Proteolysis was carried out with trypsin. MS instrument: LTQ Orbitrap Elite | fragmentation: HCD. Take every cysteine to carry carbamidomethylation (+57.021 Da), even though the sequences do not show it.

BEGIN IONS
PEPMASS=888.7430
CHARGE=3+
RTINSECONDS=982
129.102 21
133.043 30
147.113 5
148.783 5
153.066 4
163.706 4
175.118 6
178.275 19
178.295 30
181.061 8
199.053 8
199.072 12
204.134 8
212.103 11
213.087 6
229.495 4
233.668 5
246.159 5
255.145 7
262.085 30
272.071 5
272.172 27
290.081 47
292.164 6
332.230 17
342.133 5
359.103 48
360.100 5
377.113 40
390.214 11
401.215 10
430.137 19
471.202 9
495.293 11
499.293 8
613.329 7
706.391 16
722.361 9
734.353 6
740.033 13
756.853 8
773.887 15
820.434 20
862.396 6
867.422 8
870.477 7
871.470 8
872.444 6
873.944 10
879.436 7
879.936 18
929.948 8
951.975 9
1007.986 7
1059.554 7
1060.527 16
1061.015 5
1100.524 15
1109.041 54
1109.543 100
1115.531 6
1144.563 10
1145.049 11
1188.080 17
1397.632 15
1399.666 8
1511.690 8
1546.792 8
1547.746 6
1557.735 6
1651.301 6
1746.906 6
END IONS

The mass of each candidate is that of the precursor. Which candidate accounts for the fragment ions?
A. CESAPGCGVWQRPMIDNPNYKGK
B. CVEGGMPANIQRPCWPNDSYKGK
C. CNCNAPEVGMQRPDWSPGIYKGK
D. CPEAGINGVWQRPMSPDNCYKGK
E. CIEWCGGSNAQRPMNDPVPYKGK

Select A (CESAPGCGVWQRPMIDNPNYKGK). A count of matched b and y ions gives 13 for A, 4 for B, 4 for C, 4 for D and 5 for E.

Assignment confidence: 0.99
Annotation: [(147.113, "y1"), (204.134, "y2"), (332.230, "y3"), (495.293, "y4"), (706.391, "y6"), (820.434, "y7"), (873.944, "y14^2"), (1060.527, "y18^2"), (1109.041, "y19^2"), (1144.563, "y20^2"), (1188.080, "y21^2"), (290.081, "b2"), (377.113, "b3"), (129.102, "y1-18"), (1100.524, "y19-17^2"), (272.071, "b2-18"), (359.103, "b3-18"), (430.137, "b4-18"), (133.043, "a1"), (262.085, "a2"), (212.103, "int(NP)"), (292.164, "int(YK)"), (471.202, "int(PGCGV)"), (1109.543, "y19^2 isotope")]